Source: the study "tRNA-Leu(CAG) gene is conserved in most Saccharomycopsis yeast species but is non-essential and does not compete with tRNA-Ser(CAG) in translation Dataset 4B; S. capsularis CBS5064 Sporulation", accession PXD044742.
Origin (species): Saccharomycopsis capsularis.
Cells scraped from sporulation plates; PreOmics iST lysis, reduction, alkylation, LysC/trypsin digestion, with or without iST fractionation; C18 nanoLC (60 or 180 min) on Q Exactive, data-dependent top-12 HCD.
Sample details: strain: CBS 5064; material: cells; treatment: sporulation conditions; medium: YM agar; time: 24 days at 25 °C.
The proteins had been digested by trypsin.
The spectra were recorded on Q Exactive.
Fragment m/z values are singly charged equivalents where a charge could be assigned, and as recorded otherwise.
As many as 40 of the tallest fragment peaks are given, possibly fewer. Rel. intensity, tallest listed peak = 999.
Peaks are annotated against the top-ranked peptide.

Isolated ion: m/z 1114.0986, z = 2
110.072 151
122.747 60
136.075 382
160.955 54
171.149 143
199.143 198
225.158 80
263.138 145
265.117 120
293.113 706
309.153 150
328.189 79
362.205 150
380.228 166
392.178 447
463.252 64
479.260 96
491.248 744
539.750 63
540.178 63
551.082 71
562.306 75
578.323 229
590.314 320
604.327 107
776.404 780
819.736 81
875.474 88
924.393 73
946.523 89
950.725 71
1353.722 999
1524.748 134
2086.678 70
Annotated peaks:
y6	776.40
y7	875.47
y12	1353.72
b2	199.14
b3	362.21
b4	491.25
b5	590.31
a2	171.15
a4	463.25
internal VY	263.14
internal YE-28	265.12
internal YE	293.11
internal NPP	309.15
internal VYE	392.18
internal PPNVA	479.26
internal PPNVAV	578.32
Imm-H	110.07
Imm-Y	136.08
Assignment: VVYEVIGNPPNVAVPTHFFK - 90%
Elemental formula: C107H159N25O27
Theoretical neutral mass: 2226.1837 Da
Mass error: -0.5 ppm
Cleavages seen: 7 of 19
Source protein: Endonuclease (DASC09_031080, A0AAV5QLX7)
Position in protein: 221-240
Precursor neutral mass: 2226.183 Da
Order taken from the database: I6-N8, P9-A13, P15-K20